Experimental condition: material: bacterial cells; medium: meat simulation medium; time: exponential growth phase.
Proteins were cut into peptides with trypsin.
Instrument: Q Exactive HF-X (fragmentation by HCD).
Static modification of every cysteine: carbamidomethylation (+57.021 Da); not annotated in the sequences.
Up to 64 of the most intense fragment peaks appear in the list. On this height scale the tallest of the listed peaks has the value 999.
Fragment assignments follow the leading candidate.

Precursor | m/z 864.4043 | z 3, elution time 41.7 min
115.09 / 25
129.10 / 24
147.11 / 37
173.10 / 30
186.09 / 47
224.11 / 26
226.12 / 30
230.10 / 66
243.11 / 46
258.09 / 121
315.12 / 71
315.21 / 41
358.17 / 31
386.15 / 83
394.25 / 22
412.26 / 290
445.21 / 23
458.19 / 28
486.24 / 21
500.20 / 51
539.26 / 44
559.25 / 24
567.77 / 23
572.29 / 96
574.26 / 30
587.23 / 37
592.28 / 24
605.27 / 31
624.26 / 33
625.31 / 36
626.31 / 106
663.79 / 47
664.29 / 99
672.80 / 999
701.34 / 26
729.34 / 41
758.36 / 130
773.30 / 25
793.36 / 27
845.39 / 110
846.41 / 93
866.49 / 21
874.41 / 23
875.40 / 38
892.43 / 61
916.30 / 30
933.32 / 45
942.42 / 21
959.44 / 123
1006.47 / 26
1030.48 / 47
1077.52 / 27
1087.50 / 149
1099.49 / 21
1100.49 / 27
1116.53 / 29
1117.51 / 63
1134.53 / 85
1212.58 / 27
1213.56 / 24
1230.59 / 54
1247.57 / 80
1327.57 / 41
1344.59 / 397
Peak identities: y1 +K at 147.11, y3 +PA at 315.21, y4 +P at 412.26, y5 +C at 572.29, y6 +E at 701.34, y7 +G at 758.36, y8 +S at 845.39, y9 +N at 959.44, y10 +A at 1030.48, y11 +G at 1087.50, y12^2 +C at 624.26, y13 +P at 1344.59, y13^2 at 672.80, y14^2 +L at 729.34, y22^2 at 1117.51, b2 +AT at 173.10, b4 +AN at 358.17, b5 +S at 445.21, b6 +F at 592.28, b8 +SN at 793.36, b9 +V at 892.43, b10 +N at 1006.47, b11 +A at 1077.52, b12 +G at 1134.53, y1-H2O at 129.10, y4-H2O at 394.25, y13-NH3 at 1327.57, y13-H2O^2 at 663.79, y13-NH3^2 at 664.29, b3-H2O at 226.12, b6-H2O at 574.26, b9-H2O at 874.41, b9-NH3 at 875.40, b12-H2O at 1116.53, b13-NH3 at 1230.59, internal AN at 186.09, internal PC-CO at 230.10, internal NAG at 243.11, internal PC at 258.09, internal PCG at 315.12, internal PCGA at 386.15, internal PCGAN at 500.20, internal PCGANS at 587.23
Possible peptides:
* ATANSFSNVNAGLPCGANSGECPPAK	high
Mods: only the fixed ones
Theoretical neutral mass: 2590.1540 Da
Mass error: +14.3 ppm
Matched intensity: 83%